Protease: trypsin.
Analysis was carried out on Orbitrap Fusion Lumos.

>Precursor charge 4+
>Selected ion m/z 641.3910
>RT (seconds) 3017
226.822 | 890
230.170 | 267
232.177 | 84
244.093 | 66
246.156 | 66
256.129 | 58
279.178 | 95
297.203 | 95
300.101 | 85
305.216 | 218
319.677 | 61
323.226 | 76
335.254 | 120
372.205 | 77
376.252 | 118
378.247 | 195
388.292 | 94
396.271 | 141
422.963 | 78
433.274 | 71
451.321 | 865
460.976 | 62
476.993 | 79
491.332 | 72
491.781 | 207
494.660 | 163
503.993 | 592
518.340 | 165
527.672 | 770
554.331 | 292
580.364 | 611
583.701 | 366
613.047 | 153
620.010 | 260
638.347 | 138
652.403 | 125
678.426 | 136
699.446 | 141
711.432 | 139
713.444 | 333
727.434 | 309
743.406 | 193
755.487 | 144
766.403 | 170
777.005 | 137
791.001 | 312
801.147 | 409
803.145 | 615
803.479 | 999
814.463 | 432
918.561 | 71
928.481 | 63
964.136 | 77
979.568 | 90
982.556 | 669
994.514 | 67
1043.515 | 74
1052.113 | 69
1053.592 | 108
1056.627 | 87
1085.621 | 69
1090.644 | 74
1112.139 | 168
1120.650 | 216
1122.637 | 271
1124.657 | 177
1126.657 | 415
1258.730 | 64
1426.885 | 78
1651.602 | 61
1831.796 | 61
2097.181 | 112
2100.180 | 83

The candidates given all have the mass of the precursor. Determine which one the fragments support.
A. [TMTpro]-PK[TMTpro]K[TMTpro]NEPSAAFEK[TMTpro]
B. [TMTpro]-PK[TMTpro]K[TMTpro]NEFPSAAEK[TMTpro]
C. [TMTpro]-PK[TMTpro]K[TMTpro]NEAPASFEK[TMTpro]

[TMTpro]-PK[TMTpro]K[TMTpro]NEAPASFEK[TMTpro] (C).

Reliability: confident
Fragment annotation:
451.321 → y1 +K[TMTpro]
580.364 → y2 +E
727.434 → y3 +F
814.463 → y4 +S
982.556 → y6 +PA
491.781 → y6++
1053.592 → y7 +A
422.963 → b3+++ +[TMTpro]-PK[TMTpro]K[TMTpro]
460.976 → b4+++ +N
755.487 → b5++ +E
503.993 → b5+++
791.001 → b6++ +A
527.672 → b6+++
583.701 → b8+++ +PA
918.561 → b9++ +S
1056.627 → b11++ +FE
256.129 → int(PAS)
305.216 → whole tag